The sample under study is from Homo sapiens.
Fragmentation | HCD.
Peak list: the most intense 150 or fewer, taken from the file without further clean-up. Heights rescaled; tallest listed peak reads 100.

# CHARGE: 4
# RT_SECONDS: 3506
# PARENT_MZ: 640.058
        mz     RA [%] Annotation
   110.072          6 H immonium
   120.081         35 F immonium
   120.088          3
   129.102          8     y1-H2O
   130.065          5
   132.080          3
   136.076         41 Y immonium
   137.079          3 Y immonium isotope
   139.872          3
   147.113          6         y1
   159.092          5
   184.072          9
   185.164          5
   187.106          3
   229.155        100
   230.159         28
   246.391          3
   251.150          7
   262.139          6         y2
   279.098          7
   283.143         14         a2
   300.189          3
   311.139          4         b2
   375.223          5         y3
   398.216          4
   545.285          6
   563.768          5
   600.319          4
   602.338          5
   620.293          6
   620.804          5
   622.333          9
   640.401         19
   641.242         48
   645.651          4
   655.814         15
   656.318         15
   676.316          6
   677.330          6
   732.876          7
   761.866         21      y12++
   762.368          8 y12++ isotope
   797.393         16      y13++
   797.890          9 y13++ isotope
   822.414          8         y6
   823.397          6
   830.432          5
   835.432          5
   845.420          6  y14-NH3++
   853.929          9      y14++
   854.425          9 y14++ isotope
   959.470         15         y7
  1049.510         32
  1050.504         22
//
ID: FYYDYVLASDVVYHHYFLDK
Match probability: 90%
Other contenders: nothing close
Molecular formula: C126H165N25O33
Theoretical neutral mass: 2556.2002 Da
Explained intensity: 35%
Order taken from the database: F1-Y2, Y3-V6, S9-Y13, H15-F17